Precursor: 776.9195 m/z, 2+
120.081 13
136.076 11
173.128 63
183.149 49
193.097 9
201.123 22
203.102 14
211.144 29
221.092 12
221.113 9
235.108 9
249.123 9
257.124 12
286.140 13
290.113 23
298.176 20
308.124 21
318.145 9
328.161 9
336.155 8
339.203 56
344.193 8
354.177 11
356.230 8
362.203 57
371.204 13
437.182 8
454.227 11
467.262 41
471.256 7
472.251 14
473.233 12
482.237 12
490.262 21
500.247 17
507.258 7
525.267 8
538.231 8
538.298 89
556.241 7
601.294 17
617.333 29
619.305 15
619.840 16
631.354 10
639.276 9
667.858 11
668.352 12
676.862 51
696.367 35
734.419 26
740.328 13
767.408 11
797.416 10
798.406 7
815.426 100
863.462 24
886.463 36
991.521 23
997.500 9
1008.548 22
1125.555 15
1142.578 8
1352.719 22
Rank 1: SIPIQQAPVEQK[+114.0429]T, 99%
Formula: C67H113N19O23; Calculated mass: 1551.8257 Da; Explained intensity: 69%; Bond coverage: 8 of 12; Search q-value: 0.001; Observed mass: 1551.824 Da; Peptide ends: one end was not made by the enzyme
Fragment assignments:
120.081 13 ?
136.076 11 ?
173.128 63 a(2)
183.149 49 int. IP-28
193.097 9 ?
201.123 22 b(2)
203.102 14 ?
211.144 29 int. IP
221.092 12 ?
221.113 9 ?
235.108 9 ?
249.123 9 ?
257.124 12 int. QQ
286.140 13 ?
290.113 23 ?
298.176 20 b(3)
308.124 21 ?
318.145 9 ?
328.161 9 int. QQA
336.155 8 ?
339.203 56 int. PIQ
344.193 8 y(2)-18
354.177 11 ?
356.230 8 ?
362.203 57 y(2)
371.204 13 int. QK[+114.0429]
437.182 8 ?
454.227 11 int. PVEQ
467.262 41 int. PIQQ
471.256 7 ?
472.251 14 y(3)-18
473.233 12 y(3)-17
482.237 12 int. EQK[+114.0429]-18
490.262 21 y(3)
500.247 17 int. EQK[+114.0429]
507.258 7 ?
525.267 8 ?
538.231 8 ?
538.298 89 int. PIQQA
556.241 7 ?
601.294 17 y(4)-18
617.333 29 ?
619.305 15 y(4)
619.840 16 ?
631.354 10 ?
639.276 9 ?
667.858 11 y(11)-18(2+)
668.352 12 y(11)-17(2+)
676.862 51 y(11)(2+)
696.367 35 int. PVEQK[+114.0429]
734.419 26 ?
740.328 13 ?
767.408 11 ?
797.416 10 y(6)-18
798.406 7 y(6)-17
815.426 100 y(6)
863.462 24 ?
886.463 36 y(7)
991.521 23 ?
997.500 9 y(8)-17
1008.548 22 ?
1125.555 15 y(9)-17
1142.578 8 y(9)
1352.719 22 y(11)

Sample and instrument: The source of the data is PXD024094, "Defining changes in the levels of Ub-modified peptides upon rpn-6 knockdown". The origin of the sample is Caenorhabditis elegans. Conditions of this sample: material: whole worms; genotype: wild type; time: day 5 of adulthood; extract: diGly (K-ε-GG) peptide enrichment; treatment: rpn-6 RNAi. The digest was prepared with trypsin. Peptides were fragmented with HCD and the spectra were recorded on Q Exactive HF.